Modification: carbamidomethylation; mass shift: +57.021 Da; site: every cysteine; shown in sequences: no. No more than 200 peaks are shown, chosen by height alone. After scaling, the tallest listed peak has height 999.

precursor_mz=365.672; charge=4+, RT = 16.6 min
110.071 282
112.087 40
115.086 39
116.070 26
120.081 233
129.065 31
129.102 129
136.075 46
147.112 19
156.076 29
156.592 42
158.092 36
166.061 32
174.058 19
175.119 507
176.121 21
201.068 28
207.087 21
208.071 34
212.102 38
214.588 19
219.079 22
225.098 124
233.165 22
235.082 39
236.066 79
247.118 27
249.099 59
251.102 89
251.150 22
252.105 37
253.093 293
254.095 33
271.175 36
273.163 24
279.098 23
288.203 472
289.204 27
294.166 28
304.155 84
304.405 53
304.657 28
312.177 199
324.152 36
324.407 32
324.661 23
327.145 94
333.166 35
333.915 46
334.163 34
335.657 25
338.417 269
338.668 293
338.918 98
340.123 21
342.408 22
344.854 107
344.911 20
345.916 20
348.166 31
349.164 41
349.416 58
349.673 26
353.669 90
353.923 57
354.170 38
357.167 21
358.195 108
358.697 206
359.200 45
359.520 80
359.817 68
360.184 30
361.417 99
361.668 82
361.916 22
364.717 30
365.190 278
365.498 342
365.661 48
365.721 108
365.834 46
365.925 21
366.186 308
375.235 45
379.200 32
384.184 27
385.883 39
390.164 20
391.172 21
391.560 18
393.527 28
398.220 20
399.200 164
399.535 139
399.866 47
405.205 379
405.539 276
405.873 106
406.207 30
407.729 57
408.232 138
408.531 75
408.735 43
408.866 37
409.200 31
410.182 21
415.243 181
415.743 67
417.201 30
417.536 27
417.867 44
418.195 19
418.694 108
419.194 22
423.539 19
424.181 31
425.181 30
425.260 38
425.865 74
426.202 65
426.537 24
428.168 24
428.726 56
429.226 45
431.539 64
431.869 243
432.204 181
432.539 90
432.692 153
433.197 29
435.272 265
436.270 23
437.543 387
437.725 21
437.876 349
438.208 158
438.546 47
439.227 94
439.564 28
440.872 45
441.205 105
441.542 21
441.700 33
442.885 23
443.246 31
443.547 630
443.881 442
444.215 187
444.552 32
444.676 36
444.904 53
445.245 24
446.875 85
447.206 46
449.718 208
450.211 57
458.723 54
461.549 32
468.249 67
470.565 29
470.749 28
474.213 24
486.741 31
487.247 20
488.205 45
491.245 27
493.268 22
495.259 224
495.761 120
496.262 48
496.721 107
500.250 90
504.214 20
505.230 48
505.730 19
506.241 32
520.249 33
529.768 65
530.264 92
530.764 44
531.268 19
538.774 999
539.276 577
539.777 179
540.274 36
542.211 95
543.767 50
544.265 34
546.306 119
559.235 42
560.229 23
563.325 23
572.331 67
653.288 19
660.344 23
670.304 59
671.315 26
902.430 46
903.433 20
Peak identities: 175.12 -> y1 +R, 312.18 -> y2 +H, 156.59 -> y2^2+, 425.26 -> y3 +I, 572.33 -> y4 +F, 415.24 -> y6^2+ +TR, 495.26 -> y7^2+ +C, 538.77 -> y8^2+ +S, 359.52 -> y8^3+, 405.21 -> y9^3+ +H, 304.16 -> y9^4+, 443.55 -> y10^3+ +D, 444.68 -> b7^2+, 158.09 -> y1-17, 294.17 -> y2-18, 408.23 -> y3-17, 486.74 -> y7-17^2+, 529.77 -> y8-18^2+, 530.26 -> y8-17^2+, 219.08 -> a2, 361.42 -> p-17^4+, 340.12 -> int(DHS), 398.22 -> int(FIH), 110.07 -> imm(H), 112.09 -> imm(R-17), 120.08 -> imm(F), 176.12 -> y1 iso1, 304.41 -> y9^4+ iso1, 304.66 -> y9^4+ iso2, 361.67 -> p-17^4+ iso1, 361.92 -> p-17^4+ iso2, 405.54 -> y9^3+ iso1, 405.87 -> y9^3+ iso2, 406.21 -> y9^3+ iso3, 415.74 -> y6^2+ iso1, 443.88 -> y10^3+ iso1, 444.22 -> y10^3+ iso2, 444.55 -> y10^3+ iso3, 487.25 -> y7-17^2+ iso1, 495.76 -> y7^2+ iso1, 496.26 -> y7^2+ iso2, 530.76 -> y8-17^2+ iso1, 531.27 -> y8-17^2+ iso2, 539.28 -> y8^2+ iso1, 539.78 -> y8^2+ iso2, 540.27 -> y8^2+ iso3
Match: MDHSCTRFIHR (near certain, 99%)
Mods: only the fixed ones
Order not fixed by the main ion series: T6-R7

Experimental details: Experimental condition: run type: standard. Peptides were fragmented with HCD. Material: synthetic peptides.